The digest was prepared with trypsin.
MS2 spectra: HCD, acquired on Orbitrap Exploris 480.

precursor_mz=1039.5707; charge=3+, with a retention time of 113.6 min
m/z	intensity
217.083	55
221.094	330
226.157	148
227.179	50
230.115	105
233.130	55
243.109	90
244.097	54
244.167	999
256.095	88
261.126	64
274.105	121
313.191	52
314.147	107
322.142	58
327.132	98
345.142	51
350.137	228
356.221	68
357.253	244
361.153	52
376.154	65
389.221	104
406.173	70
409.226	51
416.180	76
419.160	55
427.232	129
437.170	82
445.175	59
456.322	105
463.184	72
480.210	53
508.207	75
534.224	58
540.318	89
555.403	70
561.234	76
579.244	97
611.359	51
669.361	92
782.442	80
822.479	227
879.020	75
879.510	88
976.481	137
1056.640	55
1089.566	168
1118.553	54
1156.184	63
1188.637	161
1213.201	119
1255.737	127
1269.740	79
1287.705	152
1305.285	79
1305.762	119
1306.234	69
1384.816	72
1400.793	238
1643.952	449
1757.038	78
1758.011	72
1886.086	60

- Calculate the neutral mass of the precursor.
  Taking the proton mass 1.00728 off the m/z and then multiplying by 3 gives 3115.690 Da.

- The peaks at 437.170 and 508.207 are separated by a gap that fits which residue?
  Observed difference: 71.037. Matching residue: alanine (A). Residue mass: 71.037.

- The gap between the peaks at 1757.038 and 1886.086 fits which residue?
  It works out to 129.048, which fits glutamate (E) (residue mass 129.043).

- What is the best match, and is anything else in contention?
  YGESAALNAQLIEIPYKGDQSSLIVVLPK (very strong)

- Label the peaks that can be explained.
  * 244.167 = y2
* 1643.952 = y15
* 221.094 = b2
* 357.253 = y3
* 350.137 = b3
* 822.479 = y15++
* 226.157 = y2-H2O
* 427.232 = int LNAQ
* 1255.737 = y12
* 274.105 = int GES
* 1213.201 = y22++
* 314.147 = int NAQ
* 230.115 = int SAA
* 456.322 = y4
* 389.221 = int PYK
* 579.244 = b6
* 256.095 = int GES-H2O
* 437.170 = b4
* 1269.740 = y23++
* 1757.038 = y16
* 561.234 = b6-H2O
* 508.207 = b5
* 879.020 = y16++
* 356.221 = int LIE
* 261.126 = int PY
* 1156.184 = y21++
* 1886.086 = y17
* 322.142 = a3
* 233.130 = int PY-CO
* 419.160 = b4-H2O
* 217.083 = int ES
* 1118.553 = b11
* 480.210 = a5
* 313.191 = int AQL
* 345.142 = int GESA
* 227.179 = int LI